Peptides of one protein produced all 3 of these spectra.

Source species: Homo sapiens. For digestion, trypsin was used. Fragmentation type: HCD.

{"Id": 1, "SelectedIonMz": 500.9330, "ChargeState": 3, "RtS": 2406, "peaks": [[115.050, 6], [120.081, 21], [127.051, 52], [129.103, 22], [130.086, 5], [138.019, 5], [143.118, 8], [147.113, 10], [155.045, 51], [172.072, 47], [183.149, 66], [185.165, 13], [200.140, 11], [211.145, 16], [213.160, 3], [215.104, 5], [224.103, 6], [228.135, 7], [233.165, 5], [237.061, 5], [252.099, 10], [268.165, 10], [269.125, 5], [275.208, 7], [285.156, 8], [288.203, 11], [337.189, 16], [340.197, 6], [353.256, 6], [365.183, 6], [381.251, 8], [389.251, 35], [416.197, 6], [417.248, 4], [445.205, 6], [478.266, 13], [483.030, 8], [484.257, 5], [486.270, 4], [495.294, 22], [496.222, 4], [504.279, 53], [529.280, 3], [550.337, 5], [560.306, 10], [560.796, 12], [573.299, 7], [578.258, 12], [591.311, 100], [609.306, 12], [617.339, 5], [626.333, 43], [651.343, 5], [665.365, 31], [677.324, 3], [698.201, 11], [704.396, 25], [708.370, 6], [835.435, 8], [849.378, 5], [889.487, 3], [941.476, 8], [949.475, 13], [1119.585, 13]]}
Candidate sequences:
1. GNPIGLNMLSN[Deamidated]NKK (confidence 0.95)
Ion assignments:
ion	m/z
y1-H2O	129.10
y1-NH3	130.09
y1	147.11
b2-NH3	155.05
b2	172.07
PI-CO internal	183.15
LN-CO internal	200.14
PI internal	211.15
LN internal	228.14
b3-NH3	252.10
PIG internal	268.17
b3	269.13
y2	275.21
GLN internal	285.16
b4-NH3	365.18
PIGL internal	381.25
y3	389.25
GLNM internal	416.20
SN[Deamidated]NK internal	445.21
y4-H2O	486.27
PIGLN internal	495.29
y4	504.28
y5-H2O	573.30
y5	591.31
PIGLNM internal	626.33
y12++	665.37
y6	704.40
y7	835.44
y8	949.48
y10	1119.59

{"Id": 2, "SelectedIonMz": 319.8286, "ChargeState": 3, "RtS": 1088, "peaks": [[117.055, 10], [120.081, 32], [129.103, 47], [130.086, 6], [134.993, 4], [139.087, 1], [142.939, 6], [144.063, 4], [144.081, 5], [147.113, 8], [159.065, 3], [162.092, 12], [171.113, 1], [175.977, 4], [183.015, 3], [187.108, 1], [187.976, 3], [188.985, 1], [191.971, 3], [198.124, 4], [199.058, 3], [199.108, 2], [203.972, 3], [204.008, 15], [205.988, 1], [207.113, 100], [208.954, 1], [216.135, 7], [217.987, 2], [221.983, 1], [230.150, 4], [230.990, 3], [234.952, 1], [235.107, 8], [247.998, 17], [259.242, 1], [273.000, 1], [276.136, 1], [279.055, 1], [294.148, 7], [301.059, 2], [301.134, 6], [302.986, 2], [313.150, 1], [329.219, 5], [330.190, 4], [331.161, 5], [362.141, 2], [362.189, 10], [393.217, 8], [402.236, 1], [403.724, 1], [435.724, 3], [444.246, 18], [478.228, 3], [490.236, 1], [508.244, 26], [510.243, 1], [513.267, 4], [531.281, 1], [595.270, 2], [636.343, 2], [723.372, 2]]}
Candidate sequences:
1. SFSKDVM[Oxidation]K (confidence 0.99)
Ion assignments:
ion	m/z
imm(F)	120.08
y1-H2O	129.10
y1-NH3	130.09
y1	147.11
SK-H2O internal	198.12
a2	207.11
SK internal	216.14
y2-CH4SO	230.15
b2	235.11
y2-H2O	276.14
y2	294.15
SKD-H2O internal	313.15
y3-CH4SO	329.22
y6-CH4SO++	330.19
SKD internal	331.16
DVM[Oxidation] internal	362.14
y6++	362.19
y3	393.22
y7-CH4SO++	403.72
y7++	435.72
y4-CH4SO	444.25
FSKD internal	478.23
y4-H2O	490.24
y4	508.24
y5	636.34
y6	723.37

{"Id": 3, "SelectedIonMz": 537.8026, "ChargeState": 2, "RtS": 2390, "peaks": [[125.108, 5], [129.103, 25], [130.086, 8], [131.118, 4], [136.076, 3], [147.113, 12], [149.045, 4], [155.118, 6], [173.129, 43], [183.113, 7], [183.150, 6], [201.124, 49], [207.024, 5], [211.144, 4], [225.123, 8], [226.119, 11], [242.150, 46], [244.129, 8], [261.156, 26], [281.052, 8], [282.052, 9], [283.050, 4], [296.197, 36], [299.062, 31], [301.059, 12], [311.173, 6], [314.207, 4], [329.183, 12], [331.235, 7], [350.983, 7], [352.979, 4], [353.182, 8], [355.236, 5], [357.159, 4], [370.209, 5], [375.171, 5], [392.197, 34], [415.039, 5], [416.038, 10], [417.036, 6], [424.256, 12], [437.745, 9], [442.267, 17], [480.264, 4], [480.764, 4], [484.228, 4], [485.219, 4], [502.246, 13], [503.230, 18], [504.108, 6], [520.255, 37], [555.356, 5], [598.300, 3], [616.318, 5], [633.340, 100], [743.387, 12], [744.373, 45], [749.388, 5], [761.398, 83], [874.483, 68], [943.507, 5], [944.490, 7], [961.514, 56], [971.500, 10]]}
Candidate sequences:
1. LSIQLQMNK (confidence 0.99)
Ion assignments:
ion	m/z
y1-H2O	129.10
y1-NH3	130.09
y1	147.11
a2	173.13
b2-H2O	183.11
b2	201.12
IQ internal	242.15
y2-NH3	244.13
y2	261.16
b3-H2O	296.20
SIQ-H2O internal	311.17
b3	314.21
SIQ internal	329.18
IQL internal	355.24
QLQ internal	370.21
y3-NH3	375.17
y3	392.20
b4-H2O	424.26
y7++	437.75
b4	442.27
y4-H2O	502.25
y4-NH3	503.23
y4	520.26
b5	555.36
y5-NH3	616.32
y5	633.34
y6-NH3	744.37
y6	761.40
y7	874.48
y8-H2O	943.51
y8-NH3	944.49
y8	961.51

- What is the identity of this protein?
  Sentrin-specific protease 6 (SENP6, Q9GZR1).

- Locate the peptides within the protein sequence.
  GNPIGLNMLSNNKK (103-116), LSIQLQMNK (517-525), SFSKDVMK (1008-1015).

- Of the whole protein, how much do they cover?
  The covered part amounts to 31 of 1112 residues (3%).